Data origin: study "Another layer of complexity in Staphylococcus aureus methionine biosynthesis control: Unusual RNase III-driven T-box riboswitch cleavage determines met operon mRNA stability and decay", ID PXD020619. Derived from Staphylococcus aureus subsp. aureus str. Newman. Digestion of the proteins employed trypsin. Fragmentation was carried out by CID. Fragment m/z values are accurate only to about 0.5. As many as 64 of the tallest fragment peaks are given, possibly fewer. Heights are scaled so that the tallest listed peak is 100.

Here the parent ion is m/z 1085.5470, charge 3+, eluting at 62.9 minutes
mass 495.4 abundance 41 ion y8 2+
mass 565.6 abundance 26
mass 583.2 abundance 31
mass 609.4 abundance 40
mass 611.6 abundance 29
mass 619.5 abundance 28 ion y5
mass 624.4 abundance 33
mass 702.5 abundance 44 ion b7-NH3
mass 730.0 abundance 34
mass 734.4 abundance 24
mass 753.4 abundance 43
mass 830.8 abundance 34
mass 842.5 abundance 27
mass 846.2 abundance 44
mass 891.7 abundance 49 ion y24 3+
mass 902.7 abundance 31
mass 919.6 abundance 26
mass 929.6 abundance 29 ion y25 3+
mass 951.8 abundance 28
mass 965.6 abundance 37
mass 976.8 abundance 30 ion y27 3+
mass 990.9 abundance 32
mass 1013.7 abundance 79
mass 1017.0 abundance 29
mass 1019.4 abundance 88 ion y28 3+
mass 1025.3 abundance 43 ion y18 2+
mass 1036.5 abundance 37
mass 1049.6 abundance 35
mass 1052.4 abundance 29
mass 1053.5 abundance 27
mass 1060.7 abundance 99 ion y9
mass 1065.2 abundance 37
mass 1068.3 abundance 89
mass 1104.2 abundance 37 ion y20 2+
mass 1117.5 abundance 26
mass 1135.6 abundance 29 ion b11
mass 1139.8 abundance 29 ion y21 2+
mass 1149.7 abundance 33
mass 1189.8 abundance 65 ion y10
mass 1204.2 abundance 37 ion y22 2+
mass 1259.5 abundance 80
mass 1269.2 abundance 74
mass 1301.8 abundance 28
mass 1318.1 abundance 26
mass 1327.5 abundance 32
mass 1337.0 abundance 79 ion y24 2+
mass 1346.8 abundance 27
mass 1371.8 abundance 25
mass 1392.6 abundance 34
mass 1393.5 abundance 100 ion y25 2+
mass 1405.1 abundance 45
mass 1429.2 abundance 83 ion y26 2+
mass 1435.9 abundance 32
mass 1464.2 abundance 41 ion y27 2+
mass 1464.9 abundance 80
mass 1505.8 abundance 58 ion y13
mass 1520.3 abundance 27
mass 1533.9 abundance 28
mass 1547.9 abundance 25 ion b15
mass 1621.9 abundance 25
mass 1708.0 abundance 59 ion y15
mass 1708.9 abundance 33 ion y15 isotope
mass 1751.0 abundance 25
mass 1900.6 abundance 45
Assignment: AQQAAIK[Label:13C(6)15N(2)]EEASANNLSDTSQEAQEIQEAK[Label:13C(6)15N(2)]K[Label:13C(6)15N(2)]
Chance of being right: 0.99
Alternative assignments: none
Mods: a heavy SILAC label on K7, a heavy SILAC label on K29 and a heavy SILAC label on K30
Elemental formula: C114[13C]18H220N34[15N]6O54
Theoretical neutral mass: 3253.6125 Da
Matched intensity: 42%
Species: Staphylococcus aureus
Measured neutral mass: 3253.619 Da
Residues the ladder does not order: A1-Q2, K7-E8, N13-L15, S16-D17, T18-Q20, Q23-I25, Q26-K30